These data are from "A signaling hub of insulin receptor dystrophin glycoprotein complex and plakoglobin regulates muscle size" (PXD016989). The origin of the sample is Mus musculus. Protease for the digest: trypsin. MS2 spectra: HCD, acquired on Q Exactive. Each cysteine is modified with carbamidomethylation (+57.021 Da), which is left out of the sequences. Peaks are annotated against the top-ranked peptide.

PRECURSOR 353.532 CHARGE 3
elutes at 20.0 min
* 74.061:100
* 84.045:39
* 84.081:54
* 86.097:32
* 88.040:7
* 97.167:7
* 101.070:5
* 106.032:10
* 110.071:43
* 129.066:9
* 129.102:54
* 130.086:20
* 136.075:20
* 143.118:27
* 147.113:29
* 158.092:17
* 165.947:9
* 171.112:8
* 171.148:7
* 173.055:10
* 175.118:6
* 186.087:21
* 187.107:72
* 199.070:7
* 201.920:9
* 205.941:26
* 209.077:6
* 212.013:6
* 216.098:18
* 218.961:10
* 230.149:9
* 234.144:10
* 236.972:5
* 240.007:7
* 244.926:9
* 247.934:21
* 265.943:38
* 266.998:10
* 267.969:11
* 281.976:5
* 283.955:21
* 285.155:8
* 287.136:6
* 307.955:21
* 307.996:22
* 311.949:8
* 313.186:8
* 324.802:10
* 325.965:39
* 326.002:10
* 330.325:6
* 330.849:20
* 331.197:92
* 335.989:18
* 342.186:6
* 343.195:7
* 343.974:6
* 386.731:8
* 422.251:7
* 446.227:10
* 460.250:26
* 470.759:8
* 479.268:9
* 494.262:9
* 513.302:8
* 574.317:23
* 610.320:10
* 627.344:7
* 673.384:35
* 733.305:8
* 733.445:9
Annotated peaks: 74.061 y1(2+), 331.197 y3, 84.081 imm(K-NH3), 129.102 y1-H2O, 673.384 y6, 147.113 y1, 574.317 y5, 130.086 y1-NH3, 216.098 b2, 446.227 y4, 234.144 y2, 479.268 y9(2+), 386.731 y7(2+), 470.759 y9-NH3(2+), 313.186 y3-H2O, 285.155 internal NAV, 88.040 imm(D), 422.251 y8(2+), 199.070 b2-NH3, 343.195 internal VKD, 287.136 b3
Possible identities:
1. TNAVVKDPSK (confident)
Mods: none | Elemental formula: C45H79N13O16 | Calculated monoisotopic mass: 1057.5768 Da | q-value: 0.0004 | Protein match: Laminin subunit alpha-2 (Lama2, Q60675) | Protein positions: 2075-2084 | Stretches of unproven order: none